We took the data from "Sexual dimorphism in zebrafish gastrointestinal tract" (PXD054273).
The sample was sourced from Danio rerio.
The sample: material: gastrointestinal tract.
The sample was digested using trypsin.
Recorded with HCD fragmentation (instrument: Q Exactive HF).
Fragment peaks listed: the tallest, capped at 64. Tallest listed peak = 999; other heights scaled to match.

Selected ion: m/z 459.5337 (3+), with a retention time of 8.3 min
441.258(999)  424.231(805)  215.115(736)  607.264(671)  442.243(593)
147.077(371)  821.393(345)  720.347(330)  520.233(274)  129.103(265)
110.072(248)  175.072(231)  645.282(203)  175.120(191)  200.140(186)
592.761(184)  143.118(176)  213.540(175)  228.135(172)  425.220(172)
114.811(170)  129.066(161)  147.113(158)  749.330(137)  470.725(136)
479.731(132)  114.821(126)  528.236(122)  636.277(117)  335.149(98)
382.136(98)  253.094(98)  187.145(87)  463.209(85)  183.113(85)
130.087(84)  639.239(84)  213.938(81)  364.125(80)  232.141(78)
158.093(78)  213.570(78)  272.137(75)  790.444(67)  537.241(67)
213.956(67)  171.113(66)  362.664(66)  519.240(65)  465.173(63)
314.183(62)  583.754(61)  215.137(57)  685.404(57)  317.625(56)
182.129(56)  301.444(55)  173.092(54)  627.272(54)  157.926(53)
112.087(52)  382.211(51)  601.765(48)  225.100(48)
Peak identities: y1 = 175.120, y2 = 335.149, y3 = 463.209, y4 = 520.233, y5 = 607.264, y6 = 720.347, y7 = 821.393, y8++ = 479.731, y9++ = 537.241, y10++ = 601.765, y11++ = 645.282, b2 = 175.072, y1-NH3 = 158.093, y8-H2O++ = 470.725, y9-H2O++ = 528.236, y10-H2O++ = 592.761, y11-H2O++ = 636.277, b6-H2O = 639.239, a2 = 147.077, internal EDH-H2O = 364.125, internal EDH = 382.136, H immonium = 110.072, R-NH3 immonium = 112.087
Interpretation: SSEDHTLSGQC[+57.0215]R (99%)
Modifications: carbamidomethylation on C11 | Theoretical neutral mass: 1375.5786 Da | Error: +0.5 ppm | Intensity explained: 39% | Bond coverage: 11 of 11 | Protein match: Meprin A, alpha (PABA peptide hydrolase), tandem duplicate 1 isoform X1 (mep1a.1, A0AC58I2X8) | Position in protein: 286-297 | Protein's organism: Danio rerio | Order taken from the database: none